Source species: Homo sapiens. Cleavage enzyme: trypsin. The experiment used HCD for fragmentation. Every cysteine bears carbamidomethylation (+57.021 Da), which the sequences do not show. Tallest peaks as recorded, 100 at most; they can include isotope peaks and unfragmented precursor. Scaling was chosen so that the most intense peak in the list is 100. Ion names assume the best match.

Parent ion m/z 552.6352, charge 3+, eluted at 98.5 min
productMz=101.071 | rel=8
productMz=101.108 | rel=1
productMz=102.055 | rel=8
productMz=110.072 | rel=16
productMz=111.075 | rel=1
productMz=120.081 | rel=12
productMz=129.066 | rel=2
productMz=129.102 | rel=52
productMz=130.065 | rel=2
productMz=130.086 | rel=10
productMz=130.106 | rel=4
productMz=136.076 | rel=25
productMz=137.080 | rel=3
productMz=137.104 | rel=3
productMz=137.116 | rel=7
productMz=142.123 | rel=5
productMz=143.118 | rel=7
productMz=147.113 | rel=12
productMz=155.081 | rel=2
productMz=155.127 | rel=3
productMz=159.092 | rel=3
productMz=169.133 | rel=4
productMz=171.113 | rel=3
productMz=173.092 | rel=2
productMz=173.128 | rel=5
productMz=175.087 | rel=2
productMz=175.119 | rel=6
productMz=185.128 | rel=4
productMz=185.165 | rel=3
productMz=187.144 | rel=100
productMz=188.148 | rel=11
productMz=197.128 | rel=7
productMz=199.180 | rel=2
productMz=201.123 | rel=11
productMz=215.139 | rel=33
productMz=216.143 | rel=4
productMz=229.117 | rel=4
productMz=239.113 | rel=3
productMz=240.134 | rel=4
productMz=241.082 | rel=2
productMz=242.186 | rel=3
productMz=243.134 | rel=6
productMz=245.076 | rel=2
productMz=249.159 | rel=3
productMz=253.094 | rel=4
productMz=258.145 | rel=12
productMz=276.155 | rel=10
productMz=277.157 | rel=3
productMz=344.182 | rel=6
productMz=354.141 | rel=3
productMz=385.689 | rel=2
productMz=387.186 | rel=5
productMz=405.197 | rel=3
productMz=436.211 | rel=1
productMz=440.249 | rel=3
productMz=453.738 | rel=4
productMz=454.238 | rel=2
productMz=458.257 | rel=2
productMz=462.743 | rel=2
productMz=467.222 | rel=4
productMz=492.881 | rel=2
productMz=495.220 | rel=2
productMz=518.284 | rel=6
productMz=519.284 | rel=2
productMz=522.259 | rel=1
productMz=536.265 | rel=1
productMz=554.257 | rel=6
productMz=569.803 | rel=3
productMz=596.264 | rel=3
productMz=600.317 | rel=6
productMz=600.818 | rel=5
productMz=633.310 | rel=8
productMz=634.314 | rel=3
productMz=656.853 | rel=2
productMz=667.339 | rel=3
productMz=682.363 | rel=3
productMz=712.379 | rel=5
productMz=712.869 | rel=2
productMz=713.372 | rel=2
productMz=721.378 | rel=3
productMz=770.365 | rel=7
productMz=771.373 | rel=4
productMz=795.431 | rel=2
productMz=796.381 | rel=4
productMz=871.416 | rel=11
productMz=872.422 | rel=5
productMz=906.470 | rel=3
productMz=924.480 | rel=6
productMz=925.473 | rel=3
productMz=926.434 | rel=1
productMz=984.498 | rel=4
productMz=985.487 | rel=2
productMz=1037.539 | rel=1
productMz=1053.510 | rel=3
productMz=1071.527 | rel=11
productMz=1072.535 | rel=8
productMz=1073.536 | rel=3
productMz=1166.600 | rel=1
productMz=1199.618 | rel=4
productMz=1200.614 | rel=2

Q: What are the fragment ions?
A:
- y1 +K, 147.11
- y2 +E, 276.16
- y3 +E, 405.20
- y4 +I, 518.28
- y5 +D, 633.31
- y6 +H, 770.37
- y6 2+, 385.69
- y7 +T, 871.42
- y7 2+, 436.21
- y8 +I, 984.50
- y9 +S, 1071.53
- y9 2+, 536.27
- y10 +K, 1199.62
- y10 2+, 600.32
- y11 2+ +I, 656.85
- y12 2+ +E, 721.38
- b2 +TI, 215.14
- b3 +E, 344.18
- b10 2+, 569.80
- y1-H2O, 129.10
- y1-NH3, 130.09
- y2-H2O, 258.15
- y2-NH3 2+, 130.07
- y3-H2O, 387.19
- y9-H2O, 1053.51
- y12-H2O 2+, 712.38
- y12-NH3 2+, 712.87
- b2-H2O, 197.13
- b12-NH3 2+, 682.36
- a2, 187.14
- int SI-CO, 173.13
- int SI, 201.12
- int DI, 229.12
- int TH, 239.11
- int IK, 242.19
- int IE, 243.13
- int HD, 253.09
- int THD, 354.14
- int EIKS, 458.26
- int ITHD, 467.22
- int HDIE, 495.22
- imm. K, 101.11
- imm. E, 102.06
- imm. H, 110.07
- imm. H 13C, 111.08
- y1-H2O 13C, 130.11
- a2 13C, 188.15
- b2 13C, 216.14
- y2 13C, 277.16
- y4 13C, 519.28
- y10 2+ 13C, 600.82
- y5 13C, 634.31
- y12-NH3 2+ 13C, 713.37
- y6 13C, 771.37
- y7 13C, 872.42
- y9 13C, 1072.54
- y9 13C2, 1073.54
- y10 13C, 1200.61

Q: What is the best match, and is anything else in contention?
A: TIEIKSITHDIEEK (high)

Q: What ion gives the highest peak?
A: The ion a2 gives the peak at m/z 187.144; it corresponds to the first 2 residues (TI), charge 1+, minus CO.

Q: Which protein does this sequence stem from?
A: Septin-9 (SEPTIN9, Q9UHD8), residues 339 to 352.

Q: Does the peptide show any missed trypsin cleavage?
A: 1 skipped, after K5.